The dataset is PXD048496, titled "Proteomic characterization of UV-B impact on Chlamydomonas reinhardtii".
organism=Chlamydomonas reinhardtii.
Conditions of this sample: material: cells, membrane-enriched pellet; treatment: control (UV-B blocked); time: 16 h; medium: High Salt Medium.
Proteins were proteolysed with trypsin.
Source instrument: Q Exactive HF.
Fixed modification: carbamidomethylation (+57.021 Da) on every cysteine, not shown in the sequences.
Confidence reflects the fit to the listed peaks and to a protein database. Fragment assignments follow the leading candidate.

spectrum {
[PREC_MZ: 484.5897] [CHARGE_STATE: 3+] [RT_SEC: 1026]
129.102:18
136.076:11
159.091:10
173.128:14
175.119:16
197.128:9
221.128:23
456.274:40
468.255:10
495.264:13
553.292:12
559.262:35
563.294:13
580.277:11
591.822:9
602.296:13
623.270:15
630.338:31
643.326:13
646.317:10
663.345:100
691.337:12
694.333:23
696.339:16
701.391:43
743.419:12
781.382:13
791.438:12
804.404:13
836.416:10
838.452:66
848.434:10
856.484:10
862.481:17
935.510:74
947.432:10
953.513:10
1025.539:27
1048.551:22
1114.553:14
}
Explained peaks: y5 at 663.345; y8 at 1025.539; y7 at 862.481; y1 at 175.119; a2 at 173.128; y6 at 791.438; y9-NH3++ at 553.292; immonium Y at 136.076; y5-NH3 at 646.317
Suggested sequence: TVEPYAKPLYDR (prob. 0.90)
Formula: C67H102N16O20
Calculated monoisotopic mass: 1450.7456 Da
Precursor mass error: +1.1 ppm
Share of listed intensity explained: 26%
Bonds covered: 5 of 11
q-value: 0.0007
Organism: Chlamydomonas reinhardtii